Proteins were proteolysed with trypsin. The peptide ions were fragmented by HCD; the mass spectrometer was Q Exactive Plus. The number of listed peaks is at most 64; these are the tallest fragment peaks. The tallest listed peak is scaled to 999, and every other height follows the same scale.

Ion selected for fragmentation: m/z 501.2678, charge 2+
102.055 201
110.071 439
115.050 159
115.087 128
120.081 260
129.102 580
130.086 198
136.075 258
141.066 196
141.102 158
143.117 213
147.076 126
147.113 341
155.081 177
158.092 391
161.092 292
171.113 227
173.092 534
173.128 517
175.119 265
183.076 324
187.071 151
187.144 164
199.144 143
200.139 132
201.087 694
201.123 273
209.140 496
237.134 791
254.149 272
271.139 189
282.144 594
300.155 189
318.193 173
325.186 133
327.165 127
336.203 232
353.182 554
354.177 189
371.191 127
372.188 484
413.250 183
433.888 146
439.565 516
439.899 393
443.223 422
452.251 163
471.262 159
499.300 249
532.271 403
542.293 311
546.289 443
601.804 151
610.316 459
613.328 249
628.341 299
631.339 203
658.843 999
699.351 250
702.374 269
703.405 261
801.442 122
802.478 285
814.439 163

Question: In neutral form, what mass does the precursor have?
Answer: That works out to 1000.521 Da: (m/z − 1.00728) × 2.

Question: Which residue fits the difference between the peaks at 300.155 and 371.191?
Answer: The residue matching the gap of 71.036 is alanine (A), residue mass 71.037.

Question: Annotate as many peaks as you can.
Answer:
| m/z | ion |
|---|---|
| 161.092 | y2 +AA |
| 532.271 | y4 +K[+114.0429]E |
| 631.339 | y5 +V |
| 702.374 | y6 +A |
| 801.442 | y7 +V |
| 201.087 | b2 +EA |
| 300.155 | b3 +V |
| 371.191 | b4 +A |
| 613.328 | y5-H2O |
| 183.076 | b2-H2O |
| 282.144 | b3-H2O |
| 353.182 | b4-H2O |
| 452.251 | b5-H2O |
| 102.055 | a1 |
| 173.092 | a2 |
| 413.250 | int(AVK[+114.0429]) |
| 443.223 | int(K[+114.0429]EA) |
| 542.293 | int(AVK[+114.0429]E) |

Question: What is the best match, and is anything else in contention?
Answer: EAVAVK[+114.0429]EAA (0.99)

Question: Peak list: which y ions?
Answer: y2, y4, y5, y6 and y7.

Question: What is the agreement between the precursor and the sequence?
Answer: The error is +2.1 ppm, given a calculated m/z of 501.2667.